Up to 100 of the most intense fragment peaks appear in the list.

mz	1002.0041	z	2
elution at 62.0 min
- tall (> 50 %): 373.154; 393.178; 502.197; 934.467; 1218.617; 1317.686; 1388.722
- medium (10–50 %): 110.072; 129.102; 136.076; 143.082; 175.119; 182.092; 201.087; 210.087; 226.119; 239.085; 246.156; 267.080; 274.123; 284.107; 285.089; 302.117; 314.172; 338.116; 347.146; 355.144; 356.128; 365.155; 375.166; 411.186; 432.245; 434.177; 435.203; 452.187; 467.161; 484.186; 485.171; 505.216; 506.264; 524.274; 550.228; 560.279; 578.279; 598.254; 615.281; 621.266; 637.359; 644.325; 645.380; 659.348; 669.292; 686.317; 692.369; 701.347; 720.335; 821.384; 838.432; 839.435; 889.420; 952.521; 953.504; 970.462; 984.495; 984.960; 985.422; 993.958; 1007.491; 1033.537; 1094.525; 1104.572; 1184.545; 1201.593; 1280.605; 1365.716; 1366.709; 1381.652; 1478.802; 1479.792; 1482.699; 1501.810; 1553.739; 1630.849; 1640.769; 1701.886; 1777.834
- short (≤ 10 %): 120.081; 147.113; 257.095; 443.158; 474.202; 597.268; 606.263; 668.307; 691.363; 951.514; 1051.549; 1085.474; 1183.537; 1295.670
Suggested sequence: unassigned
Neutral mass: 2001.994 Da

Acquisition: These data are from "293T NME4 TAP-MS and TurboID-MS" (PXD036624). Species sampled: Homo sapiens. Stable HEK293T cells expressing SFB-tagged or TurboID-fused NME4; membrane and soluble fractions pooled; affinity purification (TAP or streptavidin); SDS-PAGE gel bands in-gel trypsin digested; nano reverse-phase C18 LC-MS/MS on an Orbitrap. Experimental condition: strain: HEK293T; material: cells; treatment: bait: NME4. Digest: trypsin. MS instrument: Q Exactive HF | fragmentation: HCD.